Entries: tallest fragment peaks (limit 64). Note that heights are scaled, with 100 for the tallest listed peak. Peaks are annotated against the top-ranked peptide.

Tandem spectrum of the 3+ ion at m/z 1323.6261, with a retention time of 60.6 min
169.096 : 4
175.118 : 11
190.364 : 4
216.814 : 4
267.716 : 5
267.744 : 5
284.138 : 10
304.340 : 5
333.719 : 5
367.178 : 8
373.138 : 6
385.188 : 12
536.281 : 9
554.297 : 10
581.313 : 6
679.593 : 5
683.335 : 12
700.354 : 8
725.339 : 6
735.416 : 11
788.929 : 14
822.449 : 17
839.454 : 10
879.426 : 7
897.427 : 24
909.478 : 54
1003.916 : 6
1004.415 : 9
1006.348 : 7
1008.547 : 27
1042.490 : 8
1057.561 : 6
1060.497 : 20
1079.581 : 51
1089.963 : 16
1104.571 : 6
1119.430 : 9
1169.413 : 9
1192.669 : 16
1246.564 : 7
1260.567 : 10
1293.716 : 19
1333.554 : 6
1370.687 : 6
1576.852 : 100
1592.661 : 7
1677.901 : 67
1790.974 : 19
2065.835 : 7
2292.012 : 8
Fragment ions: int. PA (169.096) | y1 (175.118) | int. PW (284.138) | int. TPW-H2O (367.178) | int. EDQ (373.138) | int. TPW (385.188) | b7-H2O (536.281) | b7 (554.297) | b8 (683.335) | y6 (735.416) | y14++ (788.929) | y7 (822.449) | y15++ (839.454) | b10-H2O (879.426) | b10 (897.427) | y8 (909.478) | y9 (1008.547) | b11-H2O (1042.490) | b11 (1060.497) | y10 (1079.581) | y11 (1192.669) | b13 (1246.564) | y12 (1293.716) | y14 (1576.852) | b16 (1592.661) | y15 (1677.901) | y16 (1790.974) | b20 (2065.835) | b22 (2292.012)
Candidate peptides: {"ATPAGGVEDVYGEDC[Carbamidomethyl]ATEDQLITPWTIAVSSGYNLLR": 0.90}
Modified residues: carbamidomethylation on C15
Chemical formula: C173H266N44O61S
Monoisotopic mass: 3967.8786 Da
Cleavages seen: 18 of 36
Precursor neutral mass: 3967.856 Da

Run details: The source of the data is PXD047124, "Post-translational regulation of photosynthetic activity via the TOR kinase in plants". Source organism: Nicotiana benthamiana. Protease used: trypsin. These are HCD spectra acquired on Q Exactive.